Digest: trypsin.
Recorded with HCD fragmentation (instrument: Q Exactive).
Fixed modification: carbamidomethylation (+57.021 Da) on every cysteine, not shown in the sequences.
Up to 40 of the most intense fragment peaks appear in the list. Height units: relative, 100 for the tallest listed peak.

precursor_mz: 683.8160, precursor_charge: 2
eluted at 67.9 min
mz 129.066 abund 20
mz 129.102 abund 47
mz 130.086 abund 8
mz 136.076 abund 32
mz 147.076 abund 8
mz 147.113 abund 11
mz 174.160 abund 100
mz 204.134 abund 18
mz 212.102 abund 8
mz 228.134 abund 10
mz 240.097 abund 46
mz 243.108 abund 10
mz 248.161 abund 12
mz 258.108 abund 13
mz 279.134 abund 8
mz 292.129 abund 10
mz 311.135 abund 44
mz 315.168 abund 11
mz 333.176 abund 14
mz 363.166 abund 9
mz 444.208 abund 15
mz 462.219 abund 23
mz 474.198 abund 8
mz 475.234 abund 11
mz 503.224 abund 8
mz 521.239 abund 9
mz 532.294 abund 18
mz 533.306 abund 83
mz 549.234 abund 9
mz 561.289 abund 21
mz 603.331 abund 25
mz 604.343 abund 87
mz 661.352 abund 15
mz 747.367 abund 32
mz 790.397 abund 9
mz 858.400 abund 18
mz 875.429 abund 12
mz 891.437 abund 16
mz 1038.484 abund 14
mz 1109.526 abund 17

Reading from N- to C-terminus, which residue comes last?
Lysine, i.e. K.

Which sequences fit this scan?
EQAYQWVEEGK (confidence 0.99)

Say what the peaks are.
129.102 y1-H2O; 240.097 b2-H2O; 311.135 b3-H2O; 747.367 y6; 136.076 Imm-Y; 462.219 y4; 561.289 y5; 858.400 y7-NH3; 204.134 y2; 1109.526 y9; 444.208 y4-H2O; 1038.484 y8; 333.176 y3; 258.108 b2; 875.429 y7; 315.168 y3-H2O; 147.113 y1; 292.129 internal YQ; 363.166 internal QAY; 474.198 b4-H2O; 130.086 y1-NH3

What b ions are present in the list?
b2.